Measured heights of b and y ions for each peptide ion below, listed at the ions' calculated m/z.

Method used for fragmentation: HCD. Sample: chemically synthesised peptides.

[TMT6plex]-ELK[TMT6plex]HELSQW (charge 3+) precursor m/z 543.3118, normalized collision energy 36
205.097, 10 "y1"; 333.156, 1 "y2"; 359.213, 6 "b1"; 415.281, 44 "b3^2"; 472.297, 5 "b2"; 483.810, 67 "b4^2"
548.332, 100 "b5^2"; 604.874, 33 "b6^2"; 648.390, 24 "b7^2"; 712.419, 13 "b8^2"; 829.555, 3 "b3"

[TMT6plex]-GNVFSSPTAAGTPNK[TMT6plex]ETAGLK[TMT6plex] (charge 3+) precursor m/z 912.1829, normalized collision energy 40
287.192, 27 "b1"; 376.276, 62 "y1"; 401.235, 100 "b2"; 489.360, 13 "y2"; 500.303, 88 "b3"; 546.381, 34 "y3"
602.887, 6 "y7^2"; 617.418, 23 "y4"; 647.371, 61 "b4"; 659.908, 3 "y8^2"; 708.435, 31 "y9^2"; 718.466, 27 "y5"
734.403, 58 "b5"; 758.959, 5 "y10^2"; 787.469, 6 "y11^2"; 821.435, 56 "b6"; 822.988, 4 "y12^2"; 847.509, 16 "y6"
858.506, 4 "y13^2"; 909.030, 1 "y14^2"; 944.520, 4 "b15^2"; 957.557, 6 "y15^2"; 1009.041, 2 "b16^2"; 1019.536, 12 "b8"
1044.589, 2 "y17^2"; 1090.573, 12 "b9"; 1123.594, 1 "b19^2"; 1161.610, 9 "b10"; 1204.767, 4 "y7"; 1218.632, 7 "b11"
1319.679, 5 "b12"; 1415.862, 12 "y9"; 1573.931, 2 "y11"

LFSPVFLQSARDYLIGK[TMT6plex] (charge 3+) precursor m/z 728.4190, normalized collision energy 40
261.160, 50 "b2"; 348.192, 8 "b3"; 376.276, 78 "y1"; 433.297, 100 "y2"; 546.381, 52 "y3"; 582.851, 6 "y8^2"
626.367, 22 "y9^2"; 659.465, 21 "y4"; 690.396, 30 "y10^2"; 746.938, 38 "y11^2"; 819.438, 10 "b14^2"; 820.472, 75 "y12^2"
822.529, 17 "y5"; 870.006, 16 "y13^2"; 918.533, 34 "y14^2"; 937.556, 13 "y6"; 962.049, 22 "y15^2"; 1035.583, 8 "y16^2"
1251.726, 6 "y9"

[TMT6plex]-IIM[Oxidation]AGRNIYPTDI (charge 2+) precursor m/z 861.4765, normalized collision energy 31
247.129, 4 "y2"; 343.254, 40 "b1"; 348.177, 5 "y3"; 444.270, 3 "b6^2"; 445.229, 61 "y4"; 456.338, 19 "b2"
501.292, 5 "b7^2"; 557.834, 12 "b8^2"; 603.374, 5 "b3"; 608.293, 13 "y5"; 639.366, 42 "b9^2"; 674.411, 2 "b4"
687.892, 6 "b10^2"; 731.432, 1 "b5"; 738.416, 10 "b11^2"; 795.929, 100 "b12^2"; 887.533, 2 "b6"; 1048.542, 4 "y9"
1114.660, 4 "b8"; 1119.579, 4 "y10"; 1266.615, 3 "y11"; 1277.724, 12 "b9"; 1379.699, 4 "y12"